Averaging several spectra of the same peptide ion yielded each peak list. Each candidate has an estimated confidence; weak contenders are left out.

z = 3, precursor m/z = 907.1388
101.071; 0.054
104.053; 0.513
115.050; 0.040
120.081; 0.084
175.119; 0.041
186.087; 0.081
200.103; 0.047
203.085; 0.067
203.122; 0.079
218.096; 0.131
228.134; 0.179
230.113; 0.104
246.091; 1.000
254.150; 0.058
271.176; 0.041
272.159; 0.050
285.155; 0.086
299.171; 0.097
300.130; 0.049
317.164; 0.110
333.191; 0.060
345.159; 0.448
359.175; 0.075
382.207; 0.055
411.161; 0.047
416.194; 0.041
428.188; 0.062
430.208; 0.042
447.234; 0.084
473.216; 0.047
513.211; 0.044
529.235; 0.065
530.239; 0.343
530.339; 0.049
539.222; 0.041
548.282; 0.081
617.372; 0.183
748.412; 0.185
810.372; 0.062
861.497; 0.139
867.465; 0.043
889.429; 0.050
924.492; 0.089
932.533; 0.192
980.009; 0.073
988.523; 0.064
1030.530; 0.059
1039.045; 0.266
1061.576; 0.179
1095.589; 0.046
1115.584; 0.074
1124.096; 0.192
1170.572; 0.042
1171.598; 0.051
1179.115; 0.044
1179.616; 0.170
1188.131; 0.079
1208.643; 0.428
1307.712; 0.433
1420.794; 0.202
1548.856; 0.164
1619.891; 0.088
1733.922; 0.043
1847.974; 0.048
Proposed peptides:
1. [Carbamyl]-AMVQGITQNNAQIVFEALMSNLRK (99%)
Chemical formula: C116H195N35O36S2 | Intensity explained: 89% | Protein match: Periplasmic chaperone PpiD (ppiD, P0ADY1) | Residues the ladder does not order: N21-K24
Peak labels: 101.071 is immonium Q; 104.053 is immonium M; 115.050 is b1; 120.081 is immonium F; 186.087 is internal QG; 200.103 is internal AQ; 218.096 is a2; 228.134 is internal VQ; 230.113 is internal TQ; 246.091 is b2; 254.150 is internal GIT-H2O; 272.159 is internal GIT; 285.155 is internal VQG; 299.171 is internal QGI; 300.130 is internal NNA; 317.164 is a3; 345.159 is b3; 359.175 is internal MVQ; 416.194 is internal MVQG; 428.188 is internal QNNA; 473.216 is b4; 513.211 is b5-NH3; 530.239 is b5; 530.339 is y4; 617.372 is y5; 748.412 is y6; 861.497 is y7; 867.465 is y15++; 924.492 is y16++; 932.533 is y8; 980.009 is y17-NH3++; 988.523 is y17++; 1030.530 is y18-NH3++; 1039.045 is y18++; 1061.576 is y9; 1095.589 is y19++; 1115.584 is y20-NH3++; 1124.096 is y20++; 1179.115 is y21-H2O++; 1179.616 is y21-NH3++; 1188.131 is y21++; 1208.643 is y10; 1307.712 is y11; 1420.794 is y12; 1548.856 is y13; 1619.891 is y14; 1733.922 is y15; 1847.974 is y16

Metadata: Species sampled: Escherichia coli. Fragmentation technique: HCD.